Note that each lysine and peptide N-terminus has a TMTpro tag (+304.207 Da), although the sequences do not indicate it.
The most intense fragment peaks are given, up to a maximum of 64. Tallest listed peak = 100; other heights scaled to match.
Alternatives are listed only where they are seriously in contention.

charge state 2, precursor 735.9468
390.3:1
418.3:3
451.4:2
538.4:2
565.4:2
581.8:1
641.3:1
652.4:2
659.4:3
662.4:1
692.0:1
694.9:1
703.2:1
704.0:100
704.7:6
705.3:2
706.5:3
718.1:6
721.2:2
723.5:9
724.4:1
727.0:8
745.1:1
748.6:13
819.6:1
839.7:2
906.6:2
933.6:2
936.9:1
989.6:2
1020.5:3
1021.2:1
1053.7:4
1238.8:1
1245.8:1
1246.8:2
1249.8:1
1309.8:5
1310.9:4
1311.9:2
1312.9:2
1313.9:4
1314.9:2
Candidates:
  LM(+15.99)SAPLSK (very strong, 99%)
Modified residues: oxidation on M2 | Molecular formula: C53[13C]14H117N11[15N]4O18S | Calculated monoisotopic mass: 1469.8773 Da | Error: +1.2 ppm | Matched intensity: 27%
Fragment assignments:
390.3:1 = ?
418.3:3 = b1
451.4:2 = y1
538.4:2 = y2
565.4:2 = b2
581.8:1 = ?
641.3:1 = ?
652.4:2 = b3
659.4:3 = ?
662.4:1 = ?
692.0:1 = ?
694.9:1 = ?
703.2:1 = ?
704.0:100 = ?
704.7:6 = ?
705.3:2 = b4-H2O
706.5:3 = b4-NH3
718.1:6 = ?
721.2:2 = ?
723.5:9 = b4
724.4:1 = b4 13C
727.0:8 = parent-H2O++
745.1:1 = ?
748.6:13 = y4
819.6:1 = ?
839.7:2 = ?
906.6:2 = y6
933.6:2 = b6
936.9:1 = ?
989.6:2 = ?
1020.5:3 = b7
1021.2:1 = ?
1053.7:4 = y7
1238.8:1 = ?
1245.8:1 = ?
1246.8:2 = ?
1249.8:1 = ?
1309.8:5 = ?
1310.9:4 = ?
1311.9:2 = ?
1312.9:2 = ?
1313.9:4 = ?
1314.9:2 = ?

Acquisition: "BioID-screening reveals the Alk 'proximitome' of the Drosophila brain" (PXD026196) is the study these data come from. Sample origin: Drosophila melanogaster. Conditions of this sample: material: larval brain; extract: streptavidin pull-down of biotinylated proteins. The protease used was trypsin. Fragmentation by CID; spectra measured on Orbitrap Fusion Lumos. MS2 resolution: low (0.5 m/z tolerance).